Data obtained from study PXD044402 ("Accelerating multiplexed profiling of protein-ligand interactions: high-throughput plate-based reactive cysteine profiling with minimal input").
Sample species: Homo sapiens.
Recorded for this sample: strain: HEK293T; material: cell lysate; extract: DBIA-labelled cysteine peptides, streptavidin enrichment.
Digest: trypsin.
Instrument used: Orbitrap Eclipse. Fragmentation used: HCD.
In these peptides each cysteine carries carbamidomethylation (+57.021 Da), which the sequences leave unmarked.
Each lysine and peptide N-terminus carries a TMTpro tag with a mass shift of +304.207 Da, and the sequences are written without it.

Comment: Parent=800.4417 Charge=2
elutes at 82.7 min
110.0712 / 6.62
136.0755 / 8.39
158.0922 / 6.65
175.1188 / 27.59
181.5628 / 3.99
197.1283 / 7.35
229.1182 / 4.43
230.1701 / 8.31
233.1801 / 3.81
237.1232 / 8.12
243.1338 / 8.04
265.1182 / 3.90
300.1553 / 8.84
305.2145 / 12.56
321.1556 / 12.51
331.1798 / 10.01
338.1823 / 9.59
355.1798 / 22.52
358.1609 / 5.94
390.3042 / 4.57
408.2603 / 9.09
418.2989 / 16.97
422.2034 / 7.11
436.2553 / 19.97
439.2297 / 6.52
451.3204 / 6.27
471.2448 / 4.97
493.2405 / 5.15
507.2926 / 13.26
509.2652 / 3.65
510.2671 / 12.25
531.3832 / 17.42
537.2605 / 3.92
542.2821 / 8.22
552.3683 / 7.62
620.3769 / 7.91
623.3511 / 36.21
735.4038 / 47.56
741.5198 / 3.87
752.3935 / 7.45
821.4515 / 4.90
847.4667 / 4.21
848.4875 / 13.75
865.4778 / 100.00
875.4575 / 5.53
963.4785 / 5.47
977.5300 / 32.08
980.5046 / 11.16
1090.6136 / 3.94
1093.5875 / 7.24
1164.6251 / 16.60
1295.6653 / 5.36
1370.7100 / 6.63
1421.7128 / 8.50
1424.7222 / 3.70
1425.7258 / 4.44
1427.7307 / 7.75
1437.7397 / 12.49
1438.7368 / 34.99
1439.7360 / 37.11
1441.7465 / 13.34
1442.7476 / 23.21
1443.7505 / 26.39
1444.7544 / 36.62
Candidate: MALDIEIATYR
Estimated confidence: 99%
PTMs: only the fixed ones; Theoretical neutral mass: 1598.8663 Da; Precursor mass error: +1.6 ppm; Share of listed intensity explained: 57%; Bond coverage: 10 of 10
Fragment assignments:
* 175.12 = y1
* 338.18 = y2
* 439.23 = y3
* 510.27 = y4
* 623.35 = y5
* 752.39 = y6
* 865.48 = y7
* 980.50 = y8
* 1093.59 = y9
* 1164.63 = y10
* 436.26 = b1
* 507.29 = b2
* 620.38 = b3
* 735.40 = b4
* 848.49 = b5
* 977.53 = b6
* 1090.61 = b7
* 158.09 = y1-NH3
* 321.16 = y2-NH3
* 422.20 = y3-NH3
* 493.24 = y4-NH3
* 847.47 = y7-H2O
* 963.48 = y8-NH3
* 408.26 = a1
* 229.12 = int LD
* 237.12 = int TY-CO
* 243.13 = int IE
* 265.12 = int TY
* 300.16 = int ALD
* 358.16 = int DIE
* 471.24 = int LDIE
* 136.08 = imm. Y
* 305.21 = cleaved tag